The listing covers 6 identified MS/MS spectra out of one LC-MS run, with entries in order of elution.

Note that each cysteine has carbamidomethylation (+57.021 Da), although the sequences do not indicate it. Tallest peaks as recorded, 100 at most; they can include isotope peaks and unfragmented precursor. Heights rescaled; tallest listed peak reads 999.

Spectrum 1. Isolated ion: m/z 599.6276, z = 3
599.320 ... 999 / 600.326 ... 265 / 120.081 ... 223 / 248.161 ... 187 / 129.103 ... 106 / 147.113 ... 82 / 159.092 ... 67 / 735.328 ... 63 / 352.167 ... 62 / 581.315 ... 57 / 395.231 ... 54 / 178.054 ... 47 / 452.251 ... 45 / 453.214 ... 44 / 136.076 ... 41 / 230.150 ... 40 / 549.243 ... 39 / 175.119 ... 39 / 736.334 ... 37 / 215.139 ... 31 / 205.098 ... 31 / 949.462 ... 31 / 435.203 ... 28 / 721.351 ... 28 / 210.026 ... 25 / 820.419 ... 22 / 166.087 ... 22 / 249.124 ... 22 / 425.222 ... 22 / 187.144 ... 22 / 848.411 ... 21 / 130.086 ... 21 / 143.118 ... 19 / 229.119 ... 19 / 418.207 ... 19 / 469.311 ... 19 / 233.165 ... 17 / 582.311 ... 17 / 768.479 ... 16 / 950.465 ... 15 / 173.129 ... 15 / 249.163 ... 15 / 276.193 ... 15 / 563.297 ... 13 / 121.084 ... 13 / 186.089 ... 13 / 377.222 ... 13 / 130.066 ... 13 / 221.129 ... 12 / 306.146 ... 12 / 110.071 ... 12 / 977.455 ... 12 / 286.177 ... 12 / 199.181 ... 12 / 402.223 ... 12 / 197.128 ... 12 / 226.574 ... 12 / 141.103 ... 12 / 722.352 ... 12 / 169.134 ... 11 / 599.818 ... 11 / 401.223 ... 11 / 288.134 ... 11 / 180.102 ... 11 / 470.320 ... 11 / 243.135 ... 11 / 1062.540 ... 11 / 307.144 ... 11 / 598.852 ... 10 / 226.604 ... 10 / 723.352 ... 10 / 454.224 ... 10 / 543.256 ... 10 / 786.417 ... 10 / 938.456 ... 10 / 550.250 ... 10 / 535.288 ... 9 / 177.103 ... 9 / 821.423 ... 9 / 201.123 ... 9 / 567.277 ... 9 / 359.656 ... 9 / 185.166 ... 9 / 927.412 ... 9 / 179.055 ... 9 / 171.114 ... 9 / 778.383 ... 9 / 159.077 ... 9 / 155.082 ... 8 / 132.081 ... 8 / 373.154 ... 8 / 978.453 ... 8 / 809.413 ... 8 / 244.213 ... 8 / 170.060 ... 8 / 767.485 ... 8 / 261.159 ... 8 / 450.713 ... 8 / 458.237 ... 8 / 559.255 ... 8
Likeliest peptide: KATEYGAVEIWMNER
How sure: 0.99
Other contenders: -
Explained intensity: 16%
Cleavages seen: 7 of 14
Annotated peaks: immonium Y at 136.076, immonium W at 159.092, y1 at 175.119, b7-H2O++ at 352.167, y5-NH3++ at 359.656, y3 at 418.207, y4 at 549.243, y4 M+1 at 550.250, b7 at 721.351, b7 M+1 at 722.352, b7 M+2 at 723.352, y5 at 735.328, y5 M+1 at 736.334, b8 at 820.419, b8 M+1 at 821.423, y6 at 848.411, b9 at 949.462, b9 M+1 at 950.465, y7 at 977.455, y7 M+1 at 978.453, b10 at 1062.540

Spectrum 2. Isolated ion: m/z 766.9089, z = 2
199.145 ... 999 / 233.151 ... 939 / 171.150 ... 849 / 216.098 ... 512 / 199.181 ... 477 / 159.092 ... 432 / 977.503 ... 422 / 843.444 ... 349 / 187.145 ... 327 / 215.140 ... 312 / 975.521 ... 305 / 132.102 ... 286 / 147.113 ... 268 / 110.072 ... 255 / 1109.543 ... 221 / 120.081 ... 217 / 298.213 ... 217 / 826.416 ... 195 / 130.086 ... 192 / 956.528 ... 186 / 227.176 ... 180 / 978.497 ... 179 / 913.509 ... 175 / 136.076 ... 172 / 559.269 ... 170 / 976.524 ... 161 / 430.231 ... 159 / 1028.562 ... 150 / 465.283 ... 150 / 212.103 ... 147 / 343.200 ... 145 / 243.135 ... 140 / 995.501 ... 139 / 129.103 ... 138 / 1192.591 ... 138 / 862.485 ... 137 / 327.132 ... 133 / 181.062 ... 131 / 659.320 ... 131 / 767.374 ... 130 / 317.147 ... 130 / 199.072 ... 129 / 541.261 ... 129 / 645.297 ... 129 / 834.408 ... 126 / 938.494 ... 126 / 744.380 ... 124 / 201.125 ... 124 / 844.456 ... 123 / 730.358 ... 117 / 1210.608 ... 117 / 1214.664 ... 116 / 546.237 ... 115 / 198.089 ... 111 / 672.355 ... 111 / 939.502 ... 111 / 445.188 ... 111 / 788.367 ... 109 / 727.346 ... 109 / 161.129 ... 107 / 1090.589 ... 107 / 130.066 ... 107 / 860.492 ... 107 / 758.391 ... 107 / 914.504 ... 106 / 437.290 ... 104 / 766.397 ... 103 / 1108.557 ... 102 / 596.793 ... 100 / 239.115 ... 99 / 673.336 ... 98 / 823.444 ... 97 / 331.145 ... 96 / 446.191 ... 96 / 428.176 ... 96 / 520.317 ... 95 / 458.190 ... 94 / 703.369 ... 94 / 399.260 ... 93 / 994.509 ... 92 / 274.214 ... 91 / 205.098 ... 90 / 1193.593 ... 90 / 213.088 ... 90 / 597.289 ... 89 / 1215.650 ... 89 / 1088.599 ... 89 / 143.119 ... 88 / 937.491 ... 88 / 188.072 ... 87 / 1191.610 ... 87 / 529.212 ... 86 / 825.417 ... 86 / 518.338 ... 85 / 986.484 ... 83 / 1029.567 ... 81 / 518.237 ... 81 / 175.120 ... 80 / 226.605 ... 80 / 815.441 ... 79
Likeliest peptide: VVVTNCGLIESQTL
How sure: 0.99
Other contenders: -
Explained intensity: 34%
Cleavages seen: 9 of 13
Annotated peaks: y1 at 132.102, a2 at 171.150, b2 at 199.145, y2-H2O at 215.140, y2 at 233.151, b3 at 298.213, internal-SQT at 317.147, internal-CGL at 331.145, y3-H2O at 343.200, b4 at 399.260, y4-H2O at 430.231, internal-NCGL at 445.188, internal-ESQT at 446.191, y5-H2O at 559.269, y6-H2O at 672.355, b6 at 673.336, b7 at 730.358, parent-NH3++ at 758.391, b8-NH3 at 826.416, b8 at 843.444, b9 at 956.528
Probable second peptide in the scan: IITHPNFNGNTLDNDIM(+15.99)LIK (3+, m/z 767.07): y1 at 147.113, b2 at 227.176, b4 at 465.283, y4 at 520.317, b7 at 823.444, b8 at 937.491, y8 at 977.503, b9 at 994.509, y9 at 1090.589, b10 at 1108.557

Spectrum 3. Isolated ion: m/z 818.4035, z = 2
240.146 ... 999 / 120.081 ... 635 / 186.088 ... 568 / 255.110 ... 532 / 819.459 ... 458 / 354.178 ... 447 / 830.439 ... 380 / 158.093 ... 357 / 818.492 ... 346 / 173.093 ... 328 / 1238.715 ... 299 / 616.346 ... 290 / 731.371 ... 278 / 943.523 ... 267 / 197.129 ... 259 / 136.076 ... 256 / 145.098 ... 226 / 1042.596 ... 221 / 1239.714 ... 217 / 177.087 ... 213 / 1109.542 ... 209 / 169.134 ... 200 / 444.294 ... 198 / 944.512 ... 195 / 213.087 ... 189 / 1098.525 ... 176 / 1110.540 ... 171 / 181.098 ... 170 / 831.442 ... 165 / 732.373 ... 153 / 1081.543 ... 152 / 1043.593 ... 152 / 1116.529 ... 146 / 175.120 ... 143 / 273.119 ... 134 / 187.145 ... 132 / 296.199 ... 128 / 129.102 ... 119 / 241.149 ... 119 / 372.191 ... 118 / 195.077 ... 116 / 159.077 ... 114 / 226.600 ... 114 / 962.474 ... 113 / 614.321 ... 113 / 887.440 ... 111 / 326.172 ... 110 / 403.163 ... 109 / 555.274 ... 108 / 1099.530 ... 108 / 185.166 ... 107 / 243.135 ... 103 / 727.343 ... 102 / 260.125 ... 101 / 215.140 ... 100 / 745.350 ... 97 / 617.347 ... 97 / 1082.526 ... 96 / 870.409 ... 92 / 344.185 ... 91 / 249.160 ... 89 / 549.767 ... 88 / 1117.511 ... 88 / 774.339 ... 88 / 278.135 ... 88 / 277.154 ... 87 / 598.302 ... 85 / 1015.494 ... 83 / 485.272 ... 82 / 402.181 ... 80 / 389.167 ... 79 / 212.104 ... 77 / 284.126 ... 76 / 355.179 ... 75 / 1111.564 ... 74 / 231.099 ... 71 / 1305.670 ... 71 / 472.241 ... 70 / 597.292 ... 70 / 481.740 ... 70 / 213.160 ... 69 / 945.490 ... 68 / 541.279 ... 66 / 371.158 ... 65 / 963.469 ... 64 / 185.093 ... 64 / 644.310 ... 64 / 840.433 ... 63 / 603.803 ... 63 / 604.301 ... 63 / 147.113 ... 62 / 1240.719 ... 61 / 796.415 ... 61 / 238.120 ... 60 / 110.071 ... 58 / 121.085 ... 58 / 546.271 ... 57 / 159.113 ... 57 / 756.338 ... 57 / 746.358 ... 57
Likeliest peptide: NASVLECIQTIETAS
How sure: 0.99
Other contenders: -
Explained intensity: 31%
Cleavages seen: 11 of 14
Annotated peaks: a2 at 158.093, y2-H2O at 159.077, y2 at 177.087, b2 at 186.088, b3-H2O at 255.110, y3-H2O at 260.125, b3 at 273.119, y3 at 278.135, internal-TIE-H2O at 326.172, internal-TIE at 344.185, b4-H2O at 354.178, b4-H2O M+1 at 355.179, b4 at 372.191, y4-H2O at 389.167, internal-CIQ at 402.181, internal-LEC at 403.163, internal-QTIE at 472.241, b5 at 485.272, b6-NH3 at 597.292, b6 at 614.321, y7-H2O at 731.371, y7-H2O M+1 at 732.373, b7-H2O at 756.338, b7 at 774.339, b8-NH3 at 870.409, b8 at 887.440, b9 at 1015.494, b10-H2O at 1098.525, b10-H2O M+1 at 1099.530, b10 at 1116.529

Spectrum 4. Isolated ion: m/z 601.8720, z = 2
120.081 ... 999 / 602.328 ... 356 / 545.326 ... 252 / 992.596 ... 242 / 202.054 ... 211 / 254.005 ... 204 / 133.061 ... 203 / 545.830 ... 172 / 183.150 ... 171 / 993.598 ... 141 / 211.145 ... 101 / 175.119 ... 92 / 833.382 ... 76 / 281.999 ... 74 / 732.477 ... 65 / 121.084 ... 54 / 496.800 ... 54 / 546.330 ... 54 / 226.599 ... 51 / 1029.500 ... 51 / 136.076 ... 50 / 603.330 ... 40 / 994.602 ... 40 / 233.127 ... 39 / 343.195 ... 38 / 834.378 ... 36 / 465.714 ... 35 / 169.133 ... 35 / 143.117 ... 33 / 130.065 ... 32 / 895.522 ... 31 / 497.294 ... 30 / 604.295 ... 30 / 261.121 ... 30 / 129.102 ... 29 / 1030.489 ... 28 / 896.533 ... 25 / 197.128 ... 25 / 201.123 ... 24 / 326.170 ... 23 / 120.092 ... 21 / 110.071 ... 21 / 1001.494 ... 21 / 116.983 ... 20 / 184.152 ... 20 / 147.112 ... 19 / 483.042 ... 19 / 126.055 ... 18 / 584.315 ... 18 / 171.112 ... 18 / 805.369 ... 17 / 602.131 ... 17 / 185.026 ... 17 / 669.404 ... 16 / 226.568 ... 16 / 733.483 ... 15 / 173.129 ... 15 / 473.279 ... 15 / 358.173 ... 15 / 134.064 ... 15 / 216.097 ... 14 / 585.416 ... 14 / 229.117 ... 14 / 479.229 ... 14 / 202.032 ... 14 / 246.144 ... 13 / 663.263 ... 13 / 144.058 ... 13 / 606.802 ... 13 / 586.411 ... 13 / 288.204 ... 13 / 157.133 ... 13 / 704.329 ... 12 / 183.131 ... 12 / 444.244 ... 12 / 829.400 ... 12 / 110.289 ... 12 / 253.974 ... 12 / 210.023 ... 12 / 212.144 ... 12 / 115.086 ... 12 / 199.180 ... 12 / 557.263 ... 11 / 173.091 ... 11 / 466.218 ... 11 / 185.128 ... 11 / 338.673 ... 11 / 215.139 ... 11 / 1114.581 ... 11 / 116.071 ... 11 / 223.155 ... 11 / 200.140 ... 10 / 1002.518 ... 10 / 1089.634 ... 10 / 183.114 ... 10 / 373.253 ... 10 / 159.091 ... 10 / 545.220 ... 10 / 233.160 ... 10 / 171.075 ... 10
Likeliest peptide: IPPYFALIIR
How sure: 0.99
Other contenders: -
Explained intensity: 52%
Cleavages seen: 6 of 9
Annotated peaks: immonium F at 120.081, immonium F M+1 at 121.084, immonium Y at 136.076, internal-AL-CO at 157.133, y1 at 175.119, a2 at 183.150, a2 M+1 at 184.152, internal-AL at 185.128, b2 at 211.145, internal-PY-CO at 233.127, internal-PY at 261.121, y2 at 288.204, internal-PYFA at 479.229, y8++ at 496.800, y9++ at 545.326, y9++ M+1 at 545.830, y9++ M+2 at 546.330, y5 at 585.416, y6 at 732.477, y6 M+1 at 733.483, y8 at 992.596, y8 M+1 at 993.598, y8 M+2 at 994.602, y9 at 1089.634

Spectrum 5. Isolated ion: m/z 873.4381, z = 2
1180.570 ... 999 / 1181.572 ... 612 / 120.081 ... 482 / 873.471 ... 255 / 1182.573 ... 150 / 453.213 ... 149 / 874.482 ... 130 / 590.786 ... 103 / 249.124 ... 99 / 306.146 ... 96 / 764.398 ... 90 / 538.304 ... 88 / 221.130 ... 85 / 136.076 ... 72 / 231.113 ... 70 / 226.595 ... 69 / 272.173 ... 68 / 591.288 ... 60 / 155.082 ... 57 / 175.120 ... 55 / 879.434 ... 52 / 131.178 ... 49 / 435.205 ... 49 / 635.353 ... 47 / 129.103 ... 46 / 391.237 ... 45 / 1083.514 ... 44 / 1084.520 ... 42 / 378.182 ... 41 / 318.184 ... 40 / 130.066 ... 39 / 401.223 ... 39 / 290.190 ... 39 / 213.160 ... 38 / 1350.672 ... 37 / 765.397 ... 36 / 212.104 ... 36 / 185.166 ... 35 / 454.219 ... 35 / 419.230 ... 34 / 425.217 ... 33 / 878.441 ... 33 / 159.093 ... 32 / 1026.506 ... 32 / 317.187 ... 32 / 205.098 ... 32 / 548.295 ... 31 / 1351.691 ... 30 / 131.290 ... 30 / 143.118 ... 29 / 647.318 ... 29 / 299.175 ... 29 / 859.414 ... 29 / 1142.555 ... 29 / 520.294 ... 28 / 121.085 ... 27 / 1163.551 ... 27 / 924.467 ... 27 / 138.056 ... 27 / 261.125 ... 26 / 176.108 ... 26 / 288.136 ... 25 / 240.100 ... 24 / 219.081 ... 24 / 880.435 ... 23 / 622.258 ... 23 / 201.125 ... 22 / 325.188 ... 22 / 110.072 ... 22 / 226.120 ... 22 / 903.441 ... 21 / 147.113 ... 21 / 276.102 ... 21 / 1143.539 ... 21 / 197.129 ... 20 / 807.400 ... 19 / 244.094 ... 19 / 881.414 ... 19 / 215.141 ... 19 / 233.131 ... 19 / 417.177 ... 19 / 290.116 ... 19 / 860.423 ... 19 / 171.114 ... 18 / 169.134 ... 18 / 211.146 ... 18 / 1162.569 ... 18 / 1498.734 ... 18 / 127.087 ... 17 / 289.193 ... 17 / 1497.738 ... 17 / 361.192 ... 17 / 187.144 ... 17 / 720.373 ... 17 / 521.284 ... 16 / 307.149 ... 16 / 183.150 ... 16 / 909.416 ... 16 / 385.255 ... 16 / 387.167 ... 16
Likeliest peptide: FTFGIPGFDESYLPR
How sure: 0.99
Other contenders: -
Explained intensity: 69%
Cleavages seen: 12 of 14
Annotated peaks: immonium F at 120.081, immonium F M+1 at 121.085, internal-PG-CO at 127.087, immonium Y at 136.076, internal-GI-CO at 143.118, internal-PG at 155.082, internal-GI at 171.114, y1 at 175.120, internal-IP-CO at 183.150, internal-FG at 205.098, internal-IP at 211.146, a2 at 221.130, b2-H2O at 231.113, b2 at 249.124, y2 at 272.173, internal-TFG-H2O at 288.136, internal-TFG at 306.146, internal-TFG M+1 at 307.149, internal-FGI at 318.184, internal-GIPG at 325.188, b3-H2O at 378.182, y3 at 385.255, internal-PGFD at 417.177, internal-TFGI at 419.230, a4 at 425.217, b4-H2O at 435.205, b4 at 453.213, b4 M+1 at 454.219, b5-H2O at 548.295, y10++ at 590.786, y10++ M+1 at 591.288, y5 at 635.353, b7 at 720.373, y6 at 764.398, y6 M+1 at 765.397, y7 at 879.434, y7 M+1 at 880.435, y9 at 1083.514, y9 M+1 at 1084.520, y10-H2O at 1162.569, y10-NH3 at 1163.551, y10 at 1180.570, y10 M+1 at 1181.572, y10 M+2 at 1182.573, y12 at 1350.672, y13 at 1497.738, y13 M+1 at 1498.734

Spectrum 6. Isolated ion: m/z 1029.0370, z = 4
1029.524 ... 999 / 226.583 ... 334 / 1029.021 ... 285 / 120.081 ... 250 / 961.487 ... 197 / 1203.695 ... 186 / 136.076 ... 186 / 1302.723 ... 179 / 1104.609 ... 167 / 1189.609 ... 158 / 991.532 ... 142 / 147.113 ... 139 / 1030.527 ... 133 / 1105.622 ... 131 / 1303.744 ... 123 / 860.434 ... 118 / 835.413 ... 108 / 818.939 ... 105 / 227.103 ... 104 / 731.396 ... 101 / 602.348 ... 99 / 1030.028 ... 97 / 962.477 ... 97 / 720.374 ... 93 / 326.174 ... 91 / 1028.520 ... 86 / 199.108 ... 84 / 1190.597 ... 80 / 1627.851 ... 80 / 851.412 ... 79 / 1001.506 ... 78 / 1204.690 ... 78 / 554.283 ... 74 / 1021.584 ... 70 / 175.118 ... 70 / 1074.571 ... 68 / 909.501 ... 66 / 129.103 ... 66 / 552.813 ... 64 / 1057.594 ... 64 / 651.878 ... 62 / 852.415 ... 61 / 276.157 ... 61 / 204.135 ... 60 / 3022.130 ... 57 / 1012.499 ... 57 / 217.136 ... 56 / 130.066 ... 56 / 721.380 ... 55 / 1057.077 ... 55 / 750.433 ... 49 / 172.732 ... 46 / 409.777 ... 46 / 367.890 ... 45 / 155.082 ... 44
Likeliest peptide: LGIRPFSYGLVVQSVYDNGSVFSPEVLDLTEDQLVEK
How sure: 0.90
Other contenders: -
Explained intensity: 41%
Cleavages seen: 12 of 36
Annotated peaks: immonium F at 120.081, y1-H2O at 129.103, y2-NH3++ at 130.066, immonium Y at 136.076, y1 at 147.113, internal-PE-CO at 199.108, internal-PE at 227.103, y2 at 276.157, internal-PEV at 326.174, b10++ at 552.813, internal-PEVLD at 554.283, b11++ at 602.348, b12++ at 651.878, y6 at 731.396, b14-H2O++ at 750.433, y7 at 860.434, y8 at 961.487, b9 at 991.532, y9 at 1074.571, b10 at 1104.609, y10 at 1189.609, b11 at 1203.695, b11 M+1 at 1204.690, y14 at 1627.851

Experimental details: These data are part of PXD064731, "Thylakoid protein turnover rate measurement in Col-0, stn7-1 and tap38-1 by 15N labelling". Species: Arabidopsis thaliana. The sample: strain: Col-0; genotype: wild type; treatment: 15N metabolic labelling. Enzyme used for proteolysis: trypsin. Run on Orbitrap Exploris 240, fragmented with HCD.